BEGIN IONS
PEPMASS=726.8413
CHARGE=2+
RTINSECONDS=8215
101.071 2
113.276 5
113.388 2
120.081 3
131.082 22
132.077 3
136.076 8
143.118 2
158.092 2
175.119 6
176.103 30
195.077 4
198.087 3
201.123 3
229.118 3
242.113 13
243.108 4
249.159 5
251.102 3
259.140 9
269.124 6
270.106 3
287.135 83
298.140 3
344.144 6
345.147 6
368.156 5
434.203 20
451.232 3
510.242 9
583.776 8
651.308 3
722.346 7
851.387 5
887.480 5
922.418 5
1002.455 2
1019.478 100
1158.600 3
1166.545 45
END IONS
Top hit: (cam)-TQFPAEAAEFER (possible)
What each peak is: 1019.48 -> y9 | 287.14 -> b2 | 1166.55 -> y10 | 131.08 -> a1 | 434.20 -> b3 | 510.24 -> y9++ | 259.14 -> a2 | 583.78 -> y10++ | 722.35 -> y6 | 269.12 -> b2-H2O | 175.12 -> y1 | 851.39 -> y7 | 922.42 -> y8 | 270.11 -> b2-NH3 | 651.31 -> y5 | 451.23 -> y3 | 120.08 -> imm. F | 298.14 -> internal PAE | 158.09 -> y1-NH3 | 1002.46 -> b9 | 101.07 -> imm. Q

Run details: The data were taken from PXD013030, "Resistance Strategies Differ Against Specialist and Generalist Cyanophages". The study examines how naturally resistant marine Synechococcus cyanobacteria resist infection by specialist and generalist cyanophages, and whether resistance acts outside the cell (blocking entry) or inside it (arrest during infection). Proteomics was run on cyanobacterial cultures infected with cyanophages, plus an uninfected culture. The sample: organism: Synechococcus; treatment: uninfected. The sample was digested using trypsin. Instrument and fragmentation method: Q Exactive, HCD.